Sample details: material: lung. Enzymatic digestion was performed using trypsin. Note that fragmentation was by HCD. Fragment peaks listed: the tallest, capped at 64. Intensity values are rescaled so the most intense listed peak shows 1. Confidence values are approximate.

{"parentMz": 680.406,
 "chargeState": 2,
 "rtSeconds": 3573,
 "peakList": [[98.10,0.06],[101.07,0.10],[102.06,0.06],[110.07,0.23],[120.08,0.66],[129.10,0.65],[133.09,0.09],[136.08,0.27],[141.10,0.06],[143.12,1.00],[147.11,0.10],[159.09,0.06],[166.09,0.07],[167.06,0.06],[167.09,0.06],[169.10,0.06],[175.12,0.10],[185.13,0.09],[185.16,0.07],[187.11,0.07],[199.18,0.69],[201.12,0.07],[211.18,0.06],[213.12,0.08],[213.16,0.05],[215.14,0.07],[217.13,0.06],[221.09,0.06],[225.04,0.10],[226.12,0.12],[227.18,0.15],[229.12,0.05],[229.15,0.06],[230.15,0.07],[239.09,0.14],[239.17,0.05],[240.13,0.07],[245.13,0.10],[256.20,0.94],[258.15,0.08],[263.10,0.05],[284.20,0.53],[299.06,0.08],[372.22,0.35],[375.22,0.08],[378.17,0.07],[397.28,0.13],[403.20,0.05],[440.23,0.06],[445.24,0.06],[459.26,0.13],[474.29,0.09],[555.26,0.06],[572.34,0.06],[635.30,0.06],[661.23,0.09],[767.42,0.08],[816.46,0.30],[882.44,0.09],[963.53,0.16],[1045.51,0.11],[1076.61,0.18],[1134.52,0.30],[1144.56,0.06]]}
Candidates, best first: {"(+57.02)-LLLFPFLSPQK": "65%"}
Peak assignments: imm Q = 101.07, imm F = 120.08, y1-H2O = 129.10, a1 = 143.12, y1 = 147.11, LL-CO internal = 199.18, LS internal = 201.12, FP-CO internal = 217.13, PQ internal = 226.12, LL internal = 227.18, FP internal = 245.13, a2 = 256.20, y2-NH3 = 258.15, b2 = 284.20, y3 = 372.22, b3 = 397.28, PFLS internal = 445.24, y4 = 459.26, y5 = 572.34, y7 = 816.46, y8 = 963.53, y9 = 1076.61